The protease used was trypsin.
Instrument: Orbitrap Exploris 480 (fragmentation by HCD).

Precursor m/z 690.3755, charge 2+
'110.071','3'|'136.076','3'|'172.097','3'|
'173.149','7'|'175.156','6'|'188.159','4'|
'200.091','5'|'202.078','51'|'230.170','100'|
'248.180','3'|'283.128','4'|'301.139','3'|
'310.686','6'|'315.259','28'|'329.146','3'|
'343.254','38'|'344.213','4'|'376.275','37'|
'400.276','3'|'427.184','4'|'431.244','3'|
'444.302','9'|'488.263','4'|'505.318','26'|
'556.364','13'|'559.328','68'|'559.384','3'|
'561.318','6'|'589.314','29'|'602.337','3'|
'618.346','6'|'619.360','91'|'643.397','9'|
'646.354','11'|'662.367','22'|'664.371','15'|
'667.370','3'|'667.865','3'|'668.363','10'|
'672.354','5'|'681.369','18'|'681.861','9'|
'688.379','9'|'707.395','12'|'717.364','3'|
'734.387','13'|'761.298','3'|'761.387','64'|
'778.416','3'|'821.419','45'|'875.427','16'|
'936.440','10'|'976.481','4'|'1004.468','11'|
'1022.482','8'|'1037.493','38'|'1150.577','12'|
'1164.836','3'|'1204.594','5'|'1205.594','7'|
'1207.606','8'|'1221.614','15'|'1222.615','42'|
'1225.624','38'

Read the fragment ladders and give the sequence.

The precursor at m/z 690.3755 with charge 2+ has a neutral mass of 1378.736 Da.

From a start of water plus a proton (19.018), the y ions read from the C-terminal end:
y1 376.275: +357.257 = K(+229.16)
y2 505.318: +129.043 = tentatively E
y3 619.360: +114.042 = N
y4 734.387: +115.027 = D
y5 821.419: +87.032 = S
y6 936.440: +115.021 = D
y7 1037.493: +101.053 = T
Last y -> MH+ (whole peptide): 342.25 = L/I with the terminal +229.16

b-ion ladder, read starting at the N-terminus, from a single proton (1.007):
b1 343.254: +342.247 = L/I with the terminal +229.16
b2 444.302: +101.048 = T
b3 559.328: +115.026 = D
b4 646.354: +87.026 = S
b5 761.387: +115.033 = D
b6 875.427: +114.040 = N
b7 1004.468: +129.041 = tentatively E
Going from the last b ion to the whole peptide (MH+ minus water): 357.27 = K(+229.16)

So far the sequence reads (tmt)-LTDSDN[gap 129.041]K(tmt), with masses in place of the unread parts. Any L could be I.

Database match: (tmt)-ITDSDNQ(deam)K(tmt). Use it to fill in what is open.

Q(deam) accounts for the 129.041 gap (calc. 129.043).
Peptide mass: 1378.735 Da (calculated).

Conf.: 99%
Peak annotations:
ion	m/z
y1	376.275
y2	505.318
y3	619.360
y4	734.387
y5	821.419
y6	936.440
y7	1037.493
b1	343.254
b2	444.302
b3	559.328
b4	646.354
b5	761.387
b6	875.427
b7	1004.468
y3-NH3	602.337
y4-NH3	717.364
a1	315.259
a7	976.481
parent-H2O(2+)	681.369
parent-NH3(2+)	681.861
cleaved tag	230.170